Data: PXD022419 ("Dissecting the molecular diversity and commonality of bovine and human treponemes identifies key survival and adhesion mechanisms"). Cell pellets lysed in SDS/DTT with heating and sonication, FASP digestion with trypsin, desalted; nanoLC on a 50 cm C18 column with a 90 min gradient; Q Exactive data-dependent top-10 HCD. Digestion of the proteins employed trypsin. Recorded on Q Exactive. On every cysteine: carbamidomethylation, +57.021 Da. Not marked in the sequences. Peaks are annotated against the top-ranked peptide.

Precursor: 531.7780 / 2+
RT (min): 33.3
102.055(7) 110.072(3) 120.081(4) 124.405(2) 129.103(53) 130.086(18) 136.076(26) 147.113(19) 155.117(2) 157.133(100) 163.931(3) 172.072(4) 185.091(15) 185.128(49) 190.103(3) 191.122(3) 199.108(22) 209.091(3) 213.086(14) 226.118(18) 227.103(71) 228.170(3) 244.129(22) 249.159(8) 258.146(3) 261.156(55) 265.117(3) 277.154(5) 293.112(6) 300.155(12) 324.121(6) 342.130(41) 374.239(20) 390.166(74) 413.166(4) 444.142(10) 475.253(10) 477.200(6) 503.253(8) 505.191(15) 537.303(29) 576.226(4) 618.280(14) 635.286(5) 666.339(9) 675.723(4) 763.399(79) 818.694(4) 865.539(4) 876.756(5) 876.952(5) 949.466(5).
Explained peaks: 147.113 (y1 +K), 261.156 (y2 +N), 374.239 (y3 +I), 537.303 (y4 +Y), 666.339 (y5 +E), 763.399 (y6 +P), 949.466 (y8 +AD), 185.128 (b2 +LA), 300.155 (b3 +D), 129.103 (y1-H2O), 130.086 (y1-NH3), 244.129 (y2-NH3), 157.133 (a2), 185.091 (int DP-CO), 199.108 (int PE-CO), 209.091 (int PE-H2O), 213.086 (int DP), 227.103 (int PE), 249.159 (int YI-CO), 265.117 (int EY-CO), 277.154 (int YI), 293.112 (int EY), 324.121 (int DPE-H2O), 342.130 (int DPE), 390.166 (int PEY), 413.166 (int ADPE), 503.253 (int PEYI), 505.191 (int DPEY), 102.055 (Imm-E), 136.076 (Imm-Y)
Matches:
1. LADPEYINK (0.99)
Elemental formula: C48H75N11O16; Theoretical neutral mass: 1061.5393 Da; Explained intensity: 87%; Backbone bonds with an ion: 8 of 8; From protein: Flagellar biosynthesis anti-sigma factor FlgM (FUT82_01115, A0A0B7GVV8); Protein positions: 70-78; Precursor neutral mass: 1061.541 Da; Order not shown by the fragments: none